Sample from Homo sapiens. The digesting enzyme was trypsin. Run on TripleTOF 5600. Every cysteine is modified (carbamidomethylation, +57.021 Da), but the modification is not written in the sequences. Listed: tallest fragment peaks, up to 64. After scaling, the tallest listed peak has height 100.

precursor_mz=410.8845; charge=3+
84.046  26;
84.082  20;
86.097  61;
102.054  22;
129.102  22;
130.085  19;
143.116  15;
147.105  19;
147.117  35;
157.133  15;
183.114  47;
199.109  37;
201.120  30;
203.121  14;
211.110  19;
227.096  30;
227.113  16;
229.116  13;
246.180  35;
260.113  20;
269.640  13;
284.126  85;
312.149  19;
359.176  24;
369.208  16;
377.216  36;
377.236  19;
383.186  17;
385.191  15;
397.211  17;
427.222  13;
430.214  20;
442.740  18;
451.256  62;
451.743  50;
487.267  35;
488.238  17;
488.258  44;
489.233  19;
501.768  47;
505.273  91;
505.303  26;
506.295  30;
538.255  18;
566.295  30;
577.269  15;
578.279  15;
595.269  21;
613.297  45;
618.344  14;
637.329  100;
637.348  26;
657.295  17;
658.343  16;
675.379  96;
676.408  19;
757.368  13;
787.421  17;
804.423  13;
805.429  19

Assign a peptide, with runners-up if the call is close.
1) EVTPEGLQMVK, probability 0.99

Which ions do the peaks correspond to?
y(6) 675.379 | y(4) 505.273 | imm. L/I 86.097 | y(9)++ 501.768 | y(4)-NH3 488.258 | y(3) 377.216 | y(2) 246.180 | y(4)-H2O 487.267 | a(2) 201.120 | y(1)-H2O 129.102 | a(1) 102.054 | b(6)-H2O 595.269 | b(2)-H2O 211.110 | y(1)-NH3 130.085 | b(3)-H2O 312.149 | b(5)-H2O 538.255 | y(6)-NH3 658.343 | y(7) 804.423 | b(2) 229.116 | b(4) 427.222

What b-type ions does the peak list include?
b2 and b4.

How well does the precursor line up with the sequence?
We calculate m/z 410.8848, so the error is -0.7 ppm.